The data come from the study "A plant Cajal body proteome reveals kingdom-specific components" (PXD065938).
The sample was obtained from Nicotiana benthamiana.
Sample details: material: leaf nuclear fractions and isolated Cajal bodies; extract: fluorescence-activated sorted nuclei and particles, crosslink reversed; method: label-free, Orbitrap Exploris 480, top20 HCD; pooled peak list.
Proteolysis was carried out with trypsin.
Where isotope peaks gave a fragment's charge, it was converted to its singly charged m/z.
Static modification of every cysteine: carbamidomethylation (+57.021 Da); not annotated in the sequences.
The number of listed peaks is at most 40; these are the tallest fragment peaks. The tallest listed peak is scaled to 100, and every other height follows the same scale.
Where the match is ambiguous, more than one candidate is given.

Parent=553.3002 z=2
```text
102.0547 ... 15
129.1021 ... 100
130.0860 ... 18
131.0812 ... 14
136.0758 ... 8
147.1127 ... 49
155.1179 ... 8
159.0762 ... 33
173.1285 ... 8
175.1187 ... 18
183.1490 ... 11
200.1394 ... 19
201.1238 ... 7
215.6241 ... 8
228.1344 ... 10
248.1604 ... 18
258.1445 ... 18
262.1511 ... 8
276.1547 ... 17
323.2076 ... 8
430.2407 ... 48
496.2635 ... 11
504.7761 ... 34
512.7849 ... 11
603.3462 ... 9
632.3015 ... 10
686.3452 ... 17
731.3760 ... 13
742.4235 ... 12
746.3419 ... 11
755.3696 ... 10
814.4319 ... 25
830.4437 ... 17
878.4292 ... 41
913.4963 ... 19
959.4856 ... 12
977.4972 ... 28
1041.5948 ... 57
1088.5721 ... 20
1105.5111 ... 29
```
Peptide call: KVEM[Oxidation]LNVEK [99%]
Mods: oxidation on M4
Calculated monoisotopic mass: 1104.5849 Da
Bonds covered: 5 of 8
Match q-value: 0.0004
Residues whose order the peaks leave open: E3-N6
Peak annotations: 129.1021 = y1-H2O, 147.1127 = y1, 878.4292 = y7, 977.4972 = y8, 814.4319 = y7-CH4SO, 913.4963 = y8-CH4SO, 130.0860 = y1-NH3, 258.1445 = y2-H2O, 276.1547 = y2, 830.4437 = b7, 102.0547 = imm E, 731.3760 = b6, 959.4856 = b8